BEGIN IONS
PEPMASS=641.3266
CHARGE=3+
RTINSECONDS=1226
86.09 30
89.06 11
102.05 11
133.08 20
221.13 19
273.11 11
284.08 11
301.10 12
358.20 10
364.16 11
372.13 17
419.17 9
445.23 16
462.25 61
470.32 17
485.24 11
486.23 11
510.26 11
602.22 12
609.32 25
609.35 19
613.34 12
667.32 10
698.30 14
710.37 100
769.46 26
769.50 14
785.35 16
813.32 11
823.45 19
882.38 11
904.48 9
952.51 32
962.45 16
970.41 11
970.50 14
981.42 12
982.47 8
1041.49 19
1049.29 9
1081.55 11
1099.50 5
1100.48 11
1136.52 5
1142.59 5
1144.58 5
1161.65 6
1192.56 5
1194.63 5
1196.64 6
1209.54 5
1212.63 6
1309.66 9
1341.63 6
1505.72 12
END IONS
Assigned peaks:
mz,ion
462.25,y4
609.32,y5
710.37,y6
823.45,y7
952.51,y8
1081.55,y9
1194.63,y10
1309.66,y11
485.24,b4
613.34,b5
970.50,b8
1099.50,b9
1212.63,b10
358.20,y3-NH3
445.23,y4-NH3
284.08,b2-NH3
273.11,a2
86.09,imm L/I
Candidate peptides:
  [Carbamidomethyl]-NEAIKDLEEITFSSLR - 60%
  NE[Carbamidomethyl]AIKDLEEITFSSLR - 10%
These differ only in where the modification sits.

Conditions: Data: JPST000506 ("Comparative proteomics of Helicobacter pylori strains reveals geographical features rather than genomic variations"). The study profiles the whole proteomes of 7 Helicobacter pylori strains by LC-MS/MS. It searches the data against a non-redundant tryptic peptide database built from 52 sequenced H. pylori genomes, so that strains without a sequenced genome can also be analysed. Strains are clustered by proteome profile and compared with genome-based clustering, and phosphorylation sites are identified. The sample: organism: Helicobacter pylori. Digestion of the proteins employed trypsin.